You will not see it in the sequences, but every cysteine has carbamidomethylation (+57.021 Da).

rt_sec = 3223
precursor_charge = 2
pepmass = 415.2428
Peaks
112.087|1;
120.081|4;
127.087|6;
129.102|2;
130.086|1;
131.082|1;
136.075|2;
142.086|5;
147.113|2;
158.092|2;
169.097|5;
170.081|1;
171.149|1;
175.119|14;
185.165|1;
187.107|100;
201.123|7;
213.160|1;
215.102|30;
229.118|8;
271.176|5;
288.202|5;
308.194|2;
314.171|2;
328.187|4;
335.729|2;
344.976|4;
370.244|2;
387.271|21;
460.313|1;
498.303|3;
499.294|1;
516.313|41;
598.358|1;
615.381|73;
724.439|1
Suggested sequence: DVVEVLR
Match probability: 99%
Modifications: none
Precursor mass error: +0.6 ppm
Intensity explained: 89%
Backbone bonds with an ion: 5 of 6
Measured neutral mass: 828.471 Da
Annotation: {"y1": 175.119, "y2": 288.202, "y3": 387.271, "y4": 516.313, "y5": 615.381, "y5++": 308.194, "b2": 215.102, "b3": 314.171, "y1-NH3": 158.092, "y2-NH3": 271.176, "y3-NH3": 370.244, "y4-H2O": 498.303, "y5-NH3": 598.358, "a2": 187.107, "int. VL-CO": 185.165, "int. VE-CO": 201.123, "int. VL": 213.160, "int. VE": 229.118, "int. VVE": 328.187, "Imm-R-NH3": 112.087}

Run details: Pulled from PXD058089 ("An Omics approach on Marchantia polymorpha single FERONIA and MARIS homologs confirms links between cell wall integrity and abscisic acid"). The analysed material came from Marchantia polymorpha. The sample: run type: fraction series; material: thallus with rhizoids; pooled conditions: Tak-1, Tak-2, Mpfer-1, Mpmri-1; extract: strong cation exchange fractionation; fraction: SCX fraction 5. The peptides come from proteins digested with trypsin. Which instrument and fragmentation? Q Exactive Plus and HCD.